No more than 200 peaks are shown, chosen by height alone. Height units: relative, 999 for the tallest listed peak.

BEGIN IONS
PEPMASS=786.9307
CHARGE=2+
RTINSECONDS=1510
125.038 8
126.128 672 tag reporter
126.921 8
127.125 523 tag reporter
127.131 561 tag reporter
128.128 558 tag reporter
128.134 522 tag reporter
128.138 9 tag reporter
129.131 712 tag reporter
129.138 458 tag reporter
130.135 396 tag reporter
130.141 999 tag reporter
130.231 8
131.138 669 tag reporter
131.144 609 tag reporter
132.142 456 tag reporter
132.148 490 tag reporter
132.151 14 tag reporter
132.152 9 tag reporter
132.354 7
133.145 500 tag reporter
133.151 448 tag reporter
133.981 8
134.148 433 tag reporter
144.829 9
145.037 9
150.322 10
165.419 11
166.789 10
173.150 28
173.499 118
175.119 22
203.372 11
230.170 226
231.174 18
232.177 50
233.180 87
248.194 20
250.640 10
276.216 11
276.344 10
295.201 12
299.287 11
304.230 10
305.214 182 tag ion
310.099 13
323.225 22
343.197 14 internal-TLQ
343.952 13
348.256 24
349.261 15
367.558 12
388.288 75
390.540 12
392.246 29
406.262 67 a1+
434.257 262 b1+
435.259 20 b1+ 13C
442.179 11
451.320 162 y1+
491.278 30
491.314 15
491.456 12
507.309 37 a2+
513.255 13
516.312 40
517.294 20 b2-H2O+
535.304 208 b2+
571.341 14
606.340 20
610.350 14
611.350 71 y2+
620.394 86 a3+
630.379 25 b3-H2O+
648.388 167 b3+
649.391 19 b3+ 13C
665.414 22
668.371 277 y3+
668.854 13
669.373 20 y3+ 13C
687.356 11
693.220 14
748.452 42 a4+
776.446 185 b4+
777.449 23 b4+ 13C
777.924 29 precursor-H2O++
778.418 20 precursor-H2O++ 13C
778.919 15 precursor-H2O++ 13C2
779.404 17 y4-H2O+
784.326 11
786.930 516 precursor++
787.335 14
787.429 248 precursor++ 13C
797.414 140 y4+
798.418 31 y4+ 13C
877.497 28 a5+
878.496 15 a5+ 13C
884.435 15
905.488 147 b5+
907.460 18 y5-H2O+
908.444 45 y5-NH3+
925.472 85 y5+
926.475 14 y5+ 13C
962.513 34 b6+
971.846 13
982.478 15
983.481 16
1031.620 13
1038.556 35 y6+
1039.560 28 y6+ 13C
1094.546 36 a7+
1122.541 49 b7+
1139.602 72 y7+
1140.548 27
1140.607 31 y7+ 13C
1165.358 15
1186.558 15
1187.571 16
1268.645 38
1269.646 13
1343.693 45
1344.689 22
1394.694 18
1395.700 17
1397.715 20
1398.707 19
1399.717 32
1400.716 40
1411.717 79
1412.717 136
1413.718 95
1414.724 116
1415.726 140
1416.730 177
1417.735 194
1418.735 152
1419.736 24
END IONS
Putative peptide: (+304.21)-ETLQEGC(+57.02)K(+304.21)
Reliability: 99%
PTMs: a TMTpro tag on the N-terminus, carbamidomethylation on C7 and a TMTpro tag on K8
Matched intensity: 82%
Measured neutral mass: 1571.847 Da
Stretches of unproven order: none

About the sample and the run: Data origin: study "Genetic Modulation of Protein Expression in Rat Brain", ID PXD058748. The material is from Rattus norvegicus. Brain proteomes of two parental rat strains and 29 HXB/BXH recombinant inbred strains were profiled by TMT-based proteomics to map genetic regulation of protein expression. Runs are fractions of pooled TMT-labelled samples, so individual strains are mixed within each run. The digesting enzyme was trypsin. The measurements used Orbitrap Fusion as the mass spectrometer and HCD for fragmentation.